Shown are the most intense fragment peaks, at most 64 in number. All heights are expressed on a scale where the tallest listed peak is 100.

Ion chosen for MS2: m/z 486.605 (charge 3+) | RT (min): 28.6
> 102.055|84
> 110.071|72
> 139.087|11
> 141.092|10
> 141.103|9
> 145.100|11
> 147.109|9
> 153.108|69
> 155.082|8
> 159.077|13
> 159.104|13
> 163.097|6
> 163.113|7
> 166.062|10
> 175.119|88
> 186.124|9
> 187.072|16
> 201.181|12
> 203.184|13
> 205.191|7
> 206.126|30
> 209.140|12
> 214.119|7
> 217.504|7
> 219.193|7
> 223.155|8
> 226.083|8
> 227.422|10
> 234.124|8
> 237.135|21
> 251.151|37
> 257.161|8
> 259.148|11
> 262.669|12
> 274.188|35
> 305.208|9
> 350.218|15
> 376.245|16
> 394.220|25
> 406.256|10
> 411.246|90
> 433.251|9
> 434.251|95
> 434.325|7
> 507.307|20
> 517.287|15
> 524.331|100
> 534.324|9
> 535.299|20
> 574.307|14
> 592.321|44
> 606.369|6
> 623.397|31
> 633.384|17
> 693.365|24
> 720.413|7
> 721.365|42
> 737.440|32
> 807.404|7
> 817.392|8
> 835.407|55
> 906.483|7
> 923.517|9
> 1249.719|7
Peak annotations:
175.119 y1
274.188 y2
411.246 y3
206.126 y3²⁺
524.331 y4
262.669 y4²⁺
623.397 y5
737.440 y6
923.517 y8
434.251 b1
535.299 b2
592.321 b3
721.365 b4
835.407 b5
257.161 y2-NH3
394.220 y3-NH3
606.369 y5-NH3
720.413 y6-NH3
906.483 y8-NH3
517.287 b2-H2O
574.307 b3-H2O
817.392 b5-H2O
406.256 a1
507.307 a2
159.077 internal TG
186.124 internal NV-CO
187.072 internal GE
209.140 internal HV-CO
214.119 internal NV
223.155 internal LH-CO
237.135 internal HV
251.151 internal LH
350.218 internal VLH
102.055 imm. E
110.071 imm. H
ID: (itraq8)-ETGENVLHVR
Probability correct: 0.99
Modified residues: an iTRAQ 8-plex tag on the N-terminus; Formula: C55[13C]7H104N19[15N]O20; Calculated monoisotopic mass: 1456.7941 Da; Intensity explained: 76%; Backbone bonds with an ion: 9 of 9; From protein: Bifunctional UDP-N-acetylglucosamine 2-epimerase/N-acetylmannosamine kinase (GNE, A0A452G8I9); Protein positions: 326-335; Species: Capra hircus; Precursor neutral mass: 1456.793 Da

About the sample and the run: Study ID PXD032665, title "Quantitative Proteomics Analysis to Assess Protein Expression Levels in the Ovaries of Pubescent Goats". The sample was prepared from Capra hircus. The sample: strain: Anhui white goat; material: ovary; itraq mix: prepubertal and pubertal ovaries. Cleaved with trypsin. The instrument in this experiment was Q Exactive HF.